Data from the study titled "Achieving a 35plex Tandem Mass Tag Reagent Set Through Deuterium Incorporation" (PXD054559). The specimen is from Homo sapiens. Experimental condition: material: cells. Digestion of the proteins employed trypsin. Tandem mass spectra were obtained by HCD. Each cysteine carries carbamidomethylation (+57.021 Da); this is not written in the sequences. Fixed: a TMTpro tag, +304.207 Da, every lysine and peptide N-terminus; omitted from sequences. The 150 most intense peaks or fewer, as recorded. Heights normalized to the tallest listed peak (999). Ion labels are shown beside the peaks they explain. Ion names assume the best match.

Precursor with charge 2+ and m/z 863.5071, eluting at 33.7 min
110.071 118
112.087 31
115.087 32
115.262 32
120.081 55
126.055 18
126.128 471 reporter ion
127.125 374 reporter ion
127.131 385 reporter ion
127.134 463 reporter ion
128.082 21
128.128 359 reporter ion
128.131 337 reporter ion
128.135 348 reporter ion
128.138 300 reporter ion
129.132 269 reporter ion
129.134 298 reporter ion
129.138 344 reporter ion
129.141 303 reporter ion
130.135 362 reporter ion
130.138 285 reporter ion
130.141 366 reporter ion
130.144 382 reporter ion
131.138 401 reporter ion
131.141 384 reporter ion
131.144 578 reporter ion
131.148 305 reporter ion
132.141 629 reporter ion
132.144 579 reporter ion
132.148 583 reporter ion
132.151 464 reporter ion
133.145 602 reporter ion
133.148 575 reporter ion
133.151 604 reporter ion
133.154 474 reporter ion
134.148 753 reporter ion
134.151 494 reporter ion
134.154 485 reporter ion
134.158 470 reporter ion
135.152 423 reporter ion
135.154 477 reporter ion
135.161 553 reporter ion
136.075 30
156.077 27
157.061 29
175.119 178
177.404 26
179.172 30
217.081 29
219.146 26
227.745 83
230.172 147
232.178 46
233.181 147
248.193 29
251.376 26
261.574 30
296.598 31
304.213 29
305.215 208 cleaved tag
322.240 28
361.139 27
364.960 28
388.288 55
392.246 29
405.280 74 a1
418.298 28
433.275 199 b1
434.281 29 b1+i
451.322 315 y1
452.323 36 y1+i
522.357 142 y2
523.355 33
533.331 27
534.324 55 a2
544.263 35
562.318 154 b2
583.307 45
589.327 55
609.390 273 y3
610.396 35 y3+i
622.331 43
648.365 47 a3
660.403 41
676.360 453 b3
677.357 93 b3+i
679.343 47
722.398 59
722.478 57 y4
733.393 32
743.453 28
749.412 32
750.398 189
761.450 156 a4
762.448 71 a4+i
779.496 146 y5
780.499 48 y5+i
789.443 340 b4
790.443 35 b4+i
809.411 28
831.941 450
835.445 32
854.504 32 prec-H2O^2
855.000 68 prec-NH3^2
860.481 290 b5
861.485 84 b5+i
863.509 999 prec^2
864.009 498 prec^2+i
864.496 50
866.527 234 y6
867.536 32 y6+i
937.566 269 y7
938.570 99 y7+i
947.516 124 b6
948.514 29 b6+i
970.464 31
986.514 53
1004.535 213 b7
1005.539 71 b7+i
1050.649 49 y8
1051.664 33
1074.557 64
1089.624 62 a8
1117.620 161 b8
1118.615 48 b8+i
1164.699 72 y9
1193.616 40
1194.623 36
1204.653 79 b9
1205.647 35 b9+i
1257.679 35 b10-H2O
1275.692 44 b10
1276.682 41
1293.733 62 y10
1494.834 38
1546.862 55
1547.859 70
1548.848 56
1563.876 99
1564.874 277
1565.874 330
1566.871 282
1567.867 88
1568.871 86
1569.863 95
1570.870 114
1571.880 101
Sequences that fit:
* QENIASGISAK, probability 99%
Modifications: only the fixed ones
Formula: C62[13C]14H130N16[15N]4O24
Mass error: +4.5 ppm
Cleavages seen: 10 of 10
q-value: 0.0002
Organism: Homo sapiens
Order not shown by the fragments: none